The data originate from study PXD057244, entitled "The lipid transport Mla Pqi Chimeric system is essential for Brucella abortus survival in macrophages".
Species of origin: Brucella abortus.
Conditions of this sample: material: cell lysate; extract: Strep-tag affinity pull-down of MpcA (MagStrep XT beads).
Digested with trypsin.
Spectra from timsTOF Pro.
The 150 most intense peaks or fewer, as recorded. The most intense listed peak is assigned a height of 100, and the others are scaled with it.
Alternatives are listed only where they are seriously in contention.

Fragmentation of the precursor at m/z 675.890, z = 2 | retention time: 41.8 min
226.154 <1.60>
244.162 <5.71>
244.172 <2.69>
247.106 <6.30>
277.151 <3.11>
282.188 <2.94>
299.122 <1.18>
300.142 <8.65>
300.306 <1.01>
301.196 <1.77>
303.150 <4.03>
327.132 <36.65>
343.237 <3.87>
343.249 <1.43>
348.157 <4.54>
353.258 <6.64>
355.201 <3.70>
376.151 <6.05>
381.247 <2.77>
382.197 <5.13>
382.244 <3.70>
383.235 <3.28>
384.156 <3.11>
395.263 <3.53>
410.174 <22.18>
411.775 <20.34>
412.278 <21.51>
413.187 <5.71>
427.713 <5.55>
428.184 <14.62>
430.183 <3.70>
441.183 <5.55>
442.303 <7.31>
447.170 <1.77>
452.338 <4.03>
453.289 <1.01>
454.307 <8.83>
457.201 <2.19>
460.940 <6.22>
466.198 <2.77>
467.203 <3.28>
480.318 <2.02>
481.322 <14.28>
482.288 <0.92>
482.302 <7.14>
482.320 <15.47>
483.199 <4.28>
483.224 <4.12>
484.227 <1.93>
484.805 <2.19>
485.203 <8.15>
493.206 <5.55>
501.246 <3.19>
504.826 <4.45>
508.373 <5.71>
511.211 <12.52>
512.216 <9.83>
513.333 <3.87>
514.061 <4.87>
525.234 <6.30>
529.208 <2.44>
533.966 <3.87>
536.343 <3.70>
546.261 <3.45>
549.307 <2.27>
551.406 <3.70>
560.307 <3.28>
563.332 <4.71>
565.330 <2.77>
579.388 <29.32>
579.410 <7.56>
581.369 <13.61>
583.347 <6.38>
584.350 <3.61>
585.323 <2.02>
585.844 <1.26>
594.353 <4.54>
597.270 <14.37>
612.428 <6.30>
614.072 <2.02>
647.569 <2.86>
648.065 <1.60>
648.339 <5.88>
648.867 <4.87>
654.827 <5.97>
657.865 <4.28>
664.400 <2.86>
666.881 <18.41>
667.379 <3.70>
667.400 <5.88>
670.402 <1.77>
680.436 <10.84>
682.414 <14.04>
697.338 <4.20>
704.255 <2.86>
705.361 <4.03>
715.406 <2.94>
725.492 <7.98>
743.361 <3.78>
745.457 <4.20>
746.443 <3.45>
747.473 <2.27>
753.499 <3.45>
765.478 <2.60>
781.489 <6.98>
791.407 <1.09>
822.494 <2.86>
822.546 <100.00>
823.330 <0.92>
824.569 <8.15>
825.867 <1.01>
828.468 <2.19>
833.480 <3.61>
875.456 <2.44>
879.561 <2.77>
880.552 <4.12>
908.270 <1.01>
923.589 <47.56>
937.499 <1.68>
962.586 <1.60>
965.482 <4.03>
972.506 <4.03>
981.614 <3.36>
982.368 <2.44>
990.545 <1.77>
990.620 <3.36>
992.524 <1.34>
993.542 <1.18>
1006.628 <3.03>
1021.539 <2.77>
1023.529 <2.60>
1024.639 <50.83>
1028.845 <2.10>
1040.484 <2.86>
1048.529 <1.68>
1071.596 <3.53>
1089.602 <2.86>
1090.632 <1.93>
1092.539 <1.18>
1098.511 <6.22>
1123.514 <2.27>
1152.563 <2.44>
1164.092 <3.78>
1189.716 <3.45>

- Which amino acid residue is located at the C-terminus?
  Lysine, K.

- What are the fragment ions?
  - 244.16: y2
- 343.24: y3
- 442.30: y4
- 725.49: y7
- 822.55: y8
- 411.78: y8++
- 923.59: y9
- 1024.64: y10
- 594.35: y11++
- 327.13: b2
- 428.18: b3
- 226.15: y2-H2O
- 453.29: y9-H2O++
- 1006.63: y10-H2O
- 585.84: y11-NH3++
- 410.17: b3-H2O
- 511.21: b4-H2O
- 990.55: b9-H2O
- 1089.60: b10-H2O
- 666.88: prec-H2O++
- 381.25: int. PLAV
- 395.26: int. VVVP
- 480.32: int. PLAVV
- 579.39: int. PLAVVV
- 412.28: y8++ iso1
- 667.38: prec-H2O++ iso1

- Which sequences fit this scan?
  #1 YYTTPLAVVVPK (confidence 99%)

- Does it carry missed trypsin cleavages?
  The peptide contains none.

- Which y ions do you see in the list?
  y2, y3, y4, y7, y8, y9, y10 and y11.

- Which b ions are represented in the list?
  b2 and b3.